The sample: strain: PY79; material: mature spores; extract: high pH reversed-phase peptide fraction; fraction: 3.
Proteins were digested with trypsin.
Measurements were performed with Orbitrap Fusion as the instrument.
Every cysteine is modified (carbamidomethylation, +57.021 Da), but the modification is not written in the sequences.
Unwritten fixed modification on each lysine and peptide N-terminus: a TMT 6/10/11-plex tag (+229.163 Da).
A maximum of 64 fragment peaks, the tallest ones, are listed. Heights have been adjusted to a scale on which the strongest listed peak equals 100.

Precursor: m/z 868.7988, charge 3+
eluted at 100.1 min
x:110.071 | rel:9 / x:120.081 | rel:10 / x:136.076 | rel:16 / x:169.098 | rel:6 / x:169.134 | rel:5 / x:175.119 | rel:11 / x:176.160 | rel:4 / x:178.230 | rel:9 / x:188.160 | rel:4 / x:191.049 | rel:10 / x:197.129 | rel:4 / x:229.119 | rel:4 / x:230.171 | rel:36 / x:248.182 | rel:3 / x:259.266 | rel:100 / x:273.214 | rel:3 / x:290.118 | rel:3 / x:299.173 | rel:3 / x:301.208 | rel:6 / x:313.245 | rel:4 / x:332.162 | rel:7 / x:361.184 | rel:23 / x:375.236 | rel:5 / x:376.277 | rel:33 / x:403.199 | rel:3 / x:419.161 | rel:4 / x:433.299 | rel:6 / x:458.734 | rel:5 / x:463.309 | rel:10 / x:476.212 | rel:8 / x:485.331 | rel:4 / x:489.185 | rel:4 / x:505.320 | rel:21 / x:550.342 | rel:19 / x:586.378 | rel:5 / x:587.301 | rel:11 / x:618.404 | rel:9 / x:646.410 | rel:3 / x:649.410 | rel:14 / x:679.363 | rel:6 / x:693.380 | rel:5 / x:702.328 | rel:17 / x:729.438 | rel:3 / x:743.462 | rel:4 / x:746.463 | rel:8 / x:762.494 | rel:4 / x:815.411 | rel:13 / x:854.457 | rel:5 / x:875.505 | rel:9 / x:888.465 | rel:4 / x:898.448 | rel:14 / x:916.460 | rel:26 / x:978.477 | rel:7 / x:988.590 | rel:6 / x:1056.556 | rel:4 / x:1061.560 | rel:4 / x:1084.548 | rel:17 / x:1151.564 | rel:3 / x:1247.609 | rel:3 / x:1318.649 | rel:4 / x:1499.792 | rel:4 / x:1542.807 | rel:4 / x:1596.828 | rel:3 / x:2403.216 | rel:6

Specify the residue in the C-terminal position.
It is lysine (K).

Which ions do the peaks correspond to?
mz,ion
376.277,y1 +K
505.320,y2 +E
618.404,y3 +I
746.463,y4 +Q
875.505,y5 +E
988.590,y6 +L
587.301,b4
702.328,b5 +D
815.411,b6 +I
916.460,b7 +T
1084.548,b9 +PA
1247.609,b10 +Y
1318.649,b11 +A
729.438,y4-NH3
898.448,b7-H2O
888.465,a7
1056.556,a9
299.173,int ALN
332.162,int PAY
403.199,int PAYA
136.076,imm(Y)
230.171,whole tag

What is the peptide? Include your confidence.
GANDDITPAYALNALEQIEK
ID confidence: confident

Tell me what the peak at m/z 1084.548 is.
m/z 1084.548 is b9: the first 9 residues (GANDDITPA), charge 1+.

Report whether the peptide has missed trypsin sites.
None.